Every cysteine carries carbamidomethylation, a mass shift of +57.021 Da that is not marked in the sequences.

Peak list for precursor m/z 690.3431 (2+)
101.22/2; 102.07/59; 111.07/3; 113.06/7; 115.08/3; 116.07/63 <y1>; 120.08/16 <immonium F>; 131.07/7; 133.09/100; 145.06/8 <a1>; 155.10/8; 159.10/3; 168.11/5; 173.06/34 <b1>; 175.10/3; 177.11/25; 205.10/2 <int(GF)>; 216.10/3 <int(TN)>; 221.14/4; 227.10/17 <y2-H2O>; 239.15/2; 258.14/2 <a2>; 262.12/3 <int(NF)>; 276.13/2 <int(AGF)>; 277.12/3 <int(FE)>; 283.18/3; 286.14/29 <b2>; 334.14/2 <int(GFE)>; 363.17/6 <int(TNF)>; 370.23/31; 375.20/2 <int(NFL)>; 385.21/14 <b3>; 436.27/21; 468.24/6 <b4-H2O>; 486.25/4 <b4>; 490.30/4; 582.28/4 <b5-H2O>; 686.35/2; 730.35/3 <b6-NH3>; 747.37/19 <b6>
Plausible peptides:
* [Carbamyl]-EIVTNFLAGFEP 90%
Molecular formula: C64H94N14O20
Theoretical neutral mass: 1378.6769 Da
Intensity explained: 45%
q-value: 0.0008
Precursor neutral mass: 1378.672 Da

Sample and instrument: Derived from Rattus norvegicus. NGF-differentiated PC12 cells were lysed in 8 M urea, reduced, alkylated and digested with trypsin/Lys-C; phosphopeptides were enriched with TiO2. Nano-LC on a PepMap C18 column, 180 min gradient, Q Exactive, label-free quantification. Digest: trypsin. MS/MS acquired on Q Exactive.